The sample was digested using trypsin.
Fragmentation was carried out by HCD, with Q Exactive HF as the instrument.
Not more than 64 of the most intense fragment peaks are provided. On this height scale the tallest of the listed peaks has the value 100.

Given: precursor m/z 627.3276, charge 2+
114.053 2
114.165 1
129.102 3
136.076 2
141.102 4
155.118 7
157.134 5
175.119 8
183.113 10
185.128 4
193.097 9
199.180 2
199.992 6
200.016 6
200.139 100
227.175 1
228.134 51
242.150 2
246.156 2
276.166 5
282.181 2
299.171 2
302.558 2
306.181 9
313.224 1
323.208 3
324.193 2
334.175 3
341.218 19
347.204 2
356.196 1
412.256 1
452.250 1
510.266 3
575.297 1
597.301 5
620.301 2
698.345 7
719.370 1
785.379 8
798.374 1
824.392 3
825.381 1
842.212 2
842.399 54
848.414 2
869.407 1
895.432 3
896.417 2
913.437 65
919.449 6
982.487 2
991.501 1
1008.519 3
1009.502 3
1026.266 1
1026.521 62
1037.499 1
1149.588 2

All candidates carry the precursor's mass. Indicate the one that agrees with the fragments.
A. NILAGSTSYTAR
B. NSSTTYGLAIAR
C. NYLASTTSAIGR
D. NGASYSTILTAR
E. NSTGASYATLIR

Which one? A, NILAGSTSYTAR.

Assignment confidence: 99%
Fragment annotation: {"Imm-Y": 136.08, "int(LA-CO)": 157.13, "y1": 175.12, "int(LA)": 185.13, "int(IL-CO)": 199.18, "a2": 200.14, "int(IL)": 227.18, "b2": 228.13, "int(LAG)": 242.15, "y2": 246.16, "a3": 313.22, "b3-H2O": 323.21, "b3-NH3": 324.19, "b3": 341.22, "y3": 347.20, "b4": 412.26, "b5-NH3": 452.25, "y4": 510.27, "y5": 597.30, "y6": 698.35, "y7": 785.38, "y8-H2O": 824.39, "y8-NH3": 825.38, "y8": 842.40, "y9-H2O": 895.43, "y9-NH3": 896.42, "y9": 913.44, "y10-NH3": 1009.50, "y10": 1026.52}